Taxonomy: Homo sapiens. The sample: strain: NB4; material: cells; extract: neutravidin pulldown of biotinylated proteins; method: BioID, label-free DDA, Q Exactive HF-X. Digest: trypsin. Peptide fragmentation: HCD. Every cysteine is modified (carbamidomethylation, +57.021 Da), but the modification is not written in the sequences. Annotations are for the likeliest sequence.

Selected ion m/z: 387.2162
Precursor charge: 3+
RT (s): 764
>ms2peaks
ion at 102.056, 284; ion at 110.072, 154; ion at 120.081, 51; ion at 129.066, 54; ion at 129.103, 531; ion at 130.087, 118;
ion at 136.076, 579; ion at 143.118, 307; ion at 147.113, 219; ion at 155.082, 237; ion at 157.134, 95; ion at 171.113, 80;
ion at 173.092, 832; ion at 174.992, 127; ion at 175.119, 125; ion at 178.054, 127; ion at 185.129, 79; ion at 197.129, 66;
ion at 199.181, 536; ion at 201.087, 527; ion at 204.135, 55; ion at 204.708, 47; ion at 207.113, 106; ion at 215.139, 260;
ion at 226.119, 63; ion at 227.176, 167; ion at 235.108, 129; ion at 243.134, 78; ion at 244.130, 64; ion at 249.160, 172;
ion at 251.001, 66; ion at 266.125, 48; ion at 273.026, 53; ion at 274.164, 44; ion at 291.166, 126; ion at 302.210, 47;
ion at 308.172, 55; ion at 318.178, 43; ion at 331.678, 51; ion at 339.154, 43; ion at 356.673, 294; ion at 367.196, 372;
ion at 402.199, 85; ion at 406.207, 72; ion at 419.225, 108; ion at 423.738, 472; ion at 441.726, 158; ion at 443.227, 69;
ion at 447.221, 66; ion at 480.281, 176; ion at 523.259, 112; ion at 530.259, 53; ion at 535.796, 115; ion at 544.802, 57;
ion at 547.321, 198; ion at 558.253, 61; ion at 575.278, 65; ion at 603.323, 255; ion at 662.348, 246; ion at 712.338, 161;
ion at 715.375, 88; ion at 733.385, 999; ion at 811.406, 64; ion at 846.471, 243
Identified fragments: 102.056 [imm E] | 129.103 [y1-H2O] | 130.087 [y1-NH3] | 147.113 [y1] | 157.134 [internal-IA-CO] | 173.092 [a2] | 185.129 [internal-IA] | 199.181 [internal-II-CO] | 201.087 [b2] | 204.135 [y2] | 215.139 [internal-EI-CO] | 227.176 [internal-II] | 243.134 [internal-EI] | 244.130 [internal-DK] | 274.164 [y5^2] | 291.166 [y3] | 331.678 [y6^2] | 367.196 [y7^2] | 402.199 [y4-NH3] | 419.225 [y4] | 423.738 [y8^2] | 443.227 [internal-ADKQ] | 480.281 [y9^2] | 535.796 [y10-H2O^2] | 544.802 [y10^2] | 547.321 [y5] | 662.348 [y6] | 715.375 [y7-H2O] | 733.385 [y7] | 846.471 [y8]
Putative peptide: AEIIADKQSGK (confident, 99%)
PTMs: none | Formula: C49H86N14O18 | Calculated monoisotopic mass: 1158.6245 Da | Error: +2.0 ppm | Share of listed intensity explained: 64% | Bond coverage: 10 of 10 | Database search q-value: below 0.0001 | Taxon: Homo sapiens | Stretches of unproven order: none
Further peaks fit a co-eluting peptide: LYAVHQEGNK (3+, m/z 386.87): 318.178 [y3] | 447.221 [y4] | 575.278 [y5] | 712.338 [y6] | 811.406 [y7]